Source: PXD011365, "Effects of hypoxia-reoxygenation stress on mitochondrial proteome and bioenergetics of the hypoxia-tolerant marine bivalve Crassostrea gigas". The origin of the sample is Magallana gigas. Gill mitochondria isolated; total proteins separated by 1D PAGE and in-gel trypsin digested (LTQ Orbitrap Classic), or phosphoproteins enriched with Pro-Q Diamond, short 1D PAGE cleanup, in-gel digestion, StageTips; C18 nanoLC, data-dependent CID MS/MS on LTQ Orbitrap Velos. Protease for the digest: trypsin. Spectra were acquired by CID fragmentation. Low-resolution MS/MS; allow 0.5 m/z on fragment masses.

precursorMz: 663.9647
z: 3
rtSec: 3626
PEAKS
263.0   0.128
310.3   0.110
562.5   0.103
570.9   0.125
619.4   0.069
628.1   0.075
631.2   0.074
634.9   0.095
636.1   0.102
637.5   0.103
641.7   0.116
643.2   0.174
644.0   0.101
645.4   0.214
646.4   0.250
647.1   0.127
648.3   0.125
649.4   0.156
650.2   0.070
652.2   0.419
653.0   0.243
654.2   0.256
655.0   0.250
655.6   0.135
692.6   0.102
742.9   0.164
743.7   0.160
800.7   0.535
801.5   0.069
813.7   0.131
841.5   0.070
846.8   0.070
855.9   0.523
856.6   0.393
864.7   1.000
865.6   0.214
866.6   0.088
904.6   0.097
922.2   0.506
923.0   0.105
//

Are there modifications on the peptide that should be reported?
No, there is none to report.

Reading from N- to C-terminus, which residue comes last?
Lysine, symbol K.

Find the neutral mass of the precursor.
1988.872 Da, obtained as 3 × (m/z − 1.00728).

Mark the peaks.
310.3: y2 +YK
562.5: y8²⁺
692.6: y10²⁺ +FI
742.9: y11²⁺ +T
800.7: y12²⁺ +D
864.7: y13²⁺ +Q
922.2: y14²⁺ +D
263.0: b2 +FD
631.2: b10²⁺

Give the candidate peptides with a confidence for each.
FDQDTFIDYDKYEYK
How sure: 99%
Other candidates: none

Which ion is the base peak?
m/z: 864.7 | Ion: y13²⁺ | Description: the last 13 residues (QDTFIDYDKYEYK), charge 2+

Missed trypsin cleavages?
1, located after K11.

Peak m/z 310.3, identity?
That's y2 at m/z 310.3, in other words the last 2 residues (YK), charge 1+.

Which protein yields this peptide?
Aconitate hydratase, mitochondrial (CGI_10020381, K1QMY1), residues 38 to 52; it is shared, with other genes numbering 1.